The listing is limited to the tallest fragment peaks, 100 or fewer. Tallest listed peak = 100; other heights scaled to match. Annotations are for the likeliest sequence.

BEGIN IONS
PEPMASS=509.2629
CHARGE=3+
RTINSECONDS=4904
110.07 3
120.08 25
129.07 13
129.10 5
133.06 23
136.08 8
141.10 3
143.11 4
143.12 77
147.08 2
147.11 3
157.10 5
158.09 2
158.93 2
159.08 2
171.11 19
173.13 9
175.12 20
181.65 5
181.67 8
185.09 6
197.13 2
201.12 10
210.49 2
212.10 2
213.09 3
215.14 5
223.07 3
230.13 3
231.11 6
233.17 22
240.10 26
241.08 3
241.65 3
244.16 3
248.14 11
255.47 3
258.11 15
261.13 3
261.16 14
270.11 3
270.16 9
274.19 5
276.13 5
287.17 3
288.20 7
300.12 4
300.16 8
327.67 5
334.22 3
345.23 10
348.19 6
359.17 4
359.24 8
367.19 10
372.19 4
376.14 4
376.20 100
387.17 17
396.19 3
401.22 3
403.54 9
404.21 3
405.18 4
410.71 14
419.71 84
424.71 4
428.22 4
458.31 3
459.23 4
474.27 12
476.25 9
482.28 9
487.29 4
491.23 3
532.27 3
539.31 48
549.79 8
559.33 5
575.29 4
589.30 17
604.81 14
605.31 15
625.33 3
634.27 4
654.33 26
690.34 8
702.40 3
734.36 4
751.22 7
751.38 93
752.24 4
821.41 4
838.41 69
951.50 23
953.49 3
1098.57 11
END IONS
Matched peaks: 376.20 y7++, 751.38 y7, 419.71 y8++, 143.12 a2, 838.41 y8, 539.31 y5, 654.33 y6, 240.10 internal-EQ-H2O, 120.08 imm F, 951.50 y9, 233.17 internal-FL-CO, 175.12 y1, 171.11 b2, 387.17 internal-EQF-H2O, 258.11 internal-EQ, 605.31 y11-NH3++, 261.16 internal-FL, 604.81 y11-H2O++, 410.71 y8-H2O++, 248.14 internal-QF-CO, 1098.57 y10, 367.19 y7-H2O++, 345.23 y3, 201.12 internal-LS, 476.25 y9++, 173.13 internal-LS-CO, 270.16 y5++, 482.28 y4, 549.79 y10++, 300.16 b3, 348.19 internal-FLS, 185.09 internal-SP, 274.19 y2, 327.67 y6++, 157.10 internal-SP-CO, 276.13 internal-QF, 405.18 internal-EQF, 300.12 internal-SPD, 734.36 y7-NH3, 575.29 b5, 428.22 b4, 213.09 internal-PD, 241.65 y4++, 110.07 imm H, 270.11 internal-PDG, 158.09 y1-NH3
Proposed sequence: GLEQFLSPDGHAVR [0.99]
Error: -1.1 ppm
Bonds covered: 12 of 13
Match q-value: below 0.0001
Protein: Siderophore exporter MmpL5 (mmpL5, P9WJV1)
Protein positions: 704-717
Organism: Mycobacterium tuberculosis
Order not shown by the fragments: G1-L2

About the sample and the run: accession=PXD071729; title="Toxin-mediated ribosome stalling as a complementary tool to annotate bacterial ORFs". The sample is from Mycobacterium tuberculosis H37Rv. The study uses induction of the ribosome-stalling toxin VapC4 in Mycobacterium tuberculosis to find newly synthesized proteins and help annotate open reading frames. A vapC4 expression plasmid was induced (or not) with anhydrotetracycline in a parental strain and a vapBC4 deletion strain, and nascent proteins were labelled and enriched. The proteins had been digested by trypsin. Mass spectrometer: Orbitrap Eclipse.